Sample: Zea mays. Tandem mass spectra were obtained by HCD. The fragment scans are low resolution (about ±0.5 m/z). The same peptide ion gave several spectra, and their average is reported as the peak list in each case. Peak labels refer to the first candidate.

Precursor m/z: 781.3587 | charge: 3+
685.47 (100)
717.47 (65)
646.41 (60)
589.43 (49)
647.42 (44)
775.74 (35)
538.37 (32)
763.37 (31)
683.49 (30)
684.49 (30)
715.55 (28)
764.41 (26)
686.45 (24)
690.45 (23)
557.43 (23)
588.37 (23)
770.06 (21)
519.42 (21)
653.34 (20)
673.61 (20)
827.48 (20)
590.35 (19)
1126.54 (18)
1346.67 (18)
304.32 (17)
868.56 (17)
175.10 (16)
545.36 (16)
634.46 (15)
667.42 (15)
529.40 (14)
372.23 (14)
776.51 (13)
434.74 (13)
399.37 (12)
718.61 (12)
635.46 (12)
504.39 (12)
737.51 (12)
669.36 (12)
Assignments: 175.10 -> y1 | 304.32 -> y2 | 690.45 -> y5 | 827.48 -> y6 | 1126.54 -> y9 | 1346.67 -> y11 | 669.36 -> b5 | 399.37 -> b6^2 | 868.56 -> b7 | 434.74 -> b7^2 | 545.36 -> y4-17 | 685.47 -> b12-18^2 | 775.74 -> parent-18^3
Peptide: RQQQQQAQGYGNQHQEEER
Estimated probability: 0.99
Mods: none
Elemental formula: C93H144N36O36
Share of listed intensity explained: 32%
Order not fixed by the main ion series: R1-Q5, G9-Y10, G11-Q13, Q15-E17